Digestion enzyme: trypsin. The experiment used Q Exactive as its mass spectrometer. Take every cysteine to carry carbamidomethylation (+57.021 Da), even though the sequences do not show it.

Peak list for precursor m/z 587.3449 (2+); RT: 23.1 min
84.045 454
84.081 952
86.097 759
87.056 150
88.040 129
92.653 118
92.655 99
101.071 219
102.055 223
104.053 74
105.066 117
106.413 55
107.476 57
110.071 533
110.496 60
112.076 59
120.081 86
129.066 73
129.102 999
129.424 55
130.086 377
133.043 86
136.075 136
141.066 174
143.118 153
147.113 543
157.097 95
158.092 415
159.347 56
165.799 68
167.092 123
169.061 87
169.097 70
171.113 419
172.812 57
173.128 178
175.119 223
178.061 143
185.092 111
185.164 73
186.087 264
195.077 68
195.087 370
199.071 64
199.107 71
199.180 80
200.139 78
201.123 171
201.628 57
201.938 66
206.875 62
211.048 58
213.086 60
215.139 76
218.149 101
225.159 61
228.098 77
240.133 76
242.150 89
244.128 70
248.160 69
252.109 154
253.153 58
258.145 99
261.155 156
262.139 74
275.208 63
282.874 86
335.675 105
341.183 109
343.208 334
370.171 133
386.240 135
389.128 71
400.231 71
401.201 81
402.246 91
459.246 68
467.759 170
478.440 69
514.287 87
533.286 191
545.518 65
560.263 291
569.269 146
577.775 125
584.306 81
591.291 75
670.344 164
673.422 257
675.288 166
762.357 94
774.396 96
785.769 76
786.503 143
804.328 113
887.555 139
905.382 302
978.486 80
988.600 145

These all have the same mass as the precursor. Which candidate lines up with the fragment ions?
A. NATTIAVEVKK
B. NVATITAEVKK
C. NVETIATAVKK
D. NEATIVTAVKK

Candidate A, NATTIAVEVKK. Matched b and y ions: 8 for A, 3 for B, 3 for C and 3 for D.

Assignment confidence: 98%
Annotated peaks: 84.05 is imm E-H2O; 84.08 is imm K-NH3; 86.10 is imm L/I; 87.06 is a1; 102.06 is imm E; 129.10 is y1-H2O; 130.09 is y1-NH3; 147.11 is y1; 158.09 is a2; 169.06 is b2-NH3; 186.09 is b2; 275.21 is y2; 370.17 is b4-H2O; 514.29 is b10²⁺; 673.42 is y6; 786.50 is y7; 887.56 is y8; 988.60 is y9
Likely interfering peptide: GHGFITPSDGGK, charge 2, m/z 586.79; its peaks: 195.09 is b2; 252.11 is b3; 261.16 is y3; 560.26 is y6; 774.40 is y8; 978.49 is y10